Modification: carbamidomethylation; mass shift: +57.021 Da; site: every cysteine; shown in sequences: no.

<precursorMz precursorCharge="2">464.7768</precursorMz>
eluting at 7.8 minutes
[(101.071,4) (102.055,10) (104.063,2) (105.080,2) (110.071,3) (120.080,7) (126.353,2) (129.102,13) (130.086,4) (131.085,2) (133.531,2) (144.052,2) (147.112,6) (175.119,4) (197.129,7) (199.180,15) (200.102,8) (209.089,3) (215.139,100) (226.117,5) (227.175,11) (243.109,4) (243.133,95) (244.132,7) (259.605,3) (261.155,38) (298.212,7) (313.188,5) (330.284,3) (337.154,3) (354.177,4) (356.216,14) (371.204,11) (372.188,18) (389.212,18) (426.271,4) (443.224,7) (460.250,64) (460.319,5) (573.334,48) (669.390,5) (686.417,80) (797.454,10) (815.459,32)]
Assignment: LELLAQNK - firm
Modified residues: none | Mass error: +0.1 ppm | Share of listed intensity explained: 91% | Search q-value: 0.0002 | Residues whose order the peaks leave open: none
Peak annotations: 147.11 (y1), 261.16 (y2), 389.21 (y3), 460.25 (y4), 573.33 (y5), 686.42 (y6), 815.46 (y7), 243.13 (b2), 356.22 (b3), 129.10 (y1-18), 130.09 (y1-17), 371.20 (y3-18), 372.19 (y3-17), 443.22 (y4-17), 669.39 (y6-17), 797.45 (y7-18), 215.14 (a2), 199.18 (int. LL-28), 200.10 (int. AQ), 227.18 (int. LL), 243.11 (int. QN), 298.21 (int. LLA), 313.19 (int. LAQ), 426.27 (int. LLAQ), 101.07 (imm(Q)), 102.06 (imm(E))

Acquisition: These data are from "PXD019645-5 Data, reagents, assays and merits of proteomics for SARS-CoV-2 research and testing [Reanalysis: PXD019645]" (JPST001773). Protease for the digest: trypsin. The peptides were measured on Orbitrap Fusion Lumos.